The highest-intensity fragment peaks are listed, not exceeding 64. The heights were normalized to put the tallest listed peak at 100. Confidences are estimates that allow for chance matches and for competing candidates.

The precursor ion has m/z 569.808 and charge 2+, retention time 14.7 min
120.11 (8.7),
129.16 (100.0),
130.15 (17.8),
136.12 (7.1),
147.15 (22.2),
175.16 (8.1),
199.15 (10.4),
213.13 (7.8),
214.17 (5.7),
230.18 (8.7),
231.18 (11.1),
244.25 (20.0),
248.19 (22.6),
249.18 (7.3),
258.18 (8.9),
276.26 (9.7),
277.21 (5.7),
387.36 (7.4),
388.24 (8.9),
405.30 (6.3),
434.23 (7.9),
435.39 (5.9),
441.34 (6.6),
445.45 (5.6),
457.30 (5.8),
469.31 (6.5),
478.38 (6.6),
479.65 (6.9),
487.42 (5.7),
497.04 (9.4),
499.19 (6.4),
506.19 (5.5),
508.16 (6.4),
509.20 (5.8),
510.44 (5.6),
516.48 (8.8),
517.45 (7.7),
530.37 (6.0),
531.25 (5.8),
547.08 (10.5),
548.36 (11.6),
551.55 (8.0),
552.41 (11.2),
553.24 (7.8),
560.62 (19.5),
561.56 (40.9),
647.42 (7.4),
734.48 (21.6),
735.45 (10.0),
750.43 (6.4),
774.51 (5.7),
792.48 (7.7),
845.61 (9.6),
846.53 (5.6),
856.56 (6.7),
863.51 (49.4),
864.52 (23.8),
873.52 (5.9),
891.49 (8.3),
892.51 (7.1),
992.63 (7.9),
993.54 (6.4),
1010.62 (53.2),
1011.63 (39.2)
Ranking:
1. KFESVNSVTK 0.99
Modified residues: none
Elemental formula: C50H83N13O17
Explained intensity: 59%
Cleavages seen: 9 of 9
Precursor neutral mass: 1137.601 Da
Residues the ladder does not order: none
Peak annotations: 120.11 [Imm-F]; 129.16 [y(1)-H2O]; 147.15 [y(1)]; 230.18 [y(2)-H2O]; 231.18 [y(2)-NH3]; 248.19 [y(2) or a(2)]; 258.18 [b(2)-H2O]; 276.26 [b(2)]; 387.36 [b(3)-H2O]; 388.24 [b(3)-NH3]; 405.30 [b(3)]; 434.23 [y(4)]; 497.04 [b(9)++ or y(9)-H2O++]; 530.37 [y(5)-H2O]; 548.36 [y(5)]; 647.42 [y(6)]; 734.48 [y(7)]; 735.45 [y(7) isotope]; 774.51 [b(7)-H2O]; 792.48 [b(7)]; 863.51 [y(8)]; 864.52 [y(8) isotope]; 873.52 [b(8)-H2O]; 891.49 [b(8)]; 1010.62 [y(9)]; 1011.63 [y(9) isotope]

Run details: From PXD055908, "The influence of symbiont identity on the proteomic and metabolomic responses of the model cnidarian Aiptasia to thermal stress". The material is from Exaiptasia diaphana. Conditions of this sample: material: host tissue fraction (symbionts removed). The protease here was trypsin. Fragment spectra were generated by HCD and measured on Orbitrap Fusion Lumos. Fragment m/z values are accurate only to about 0.5.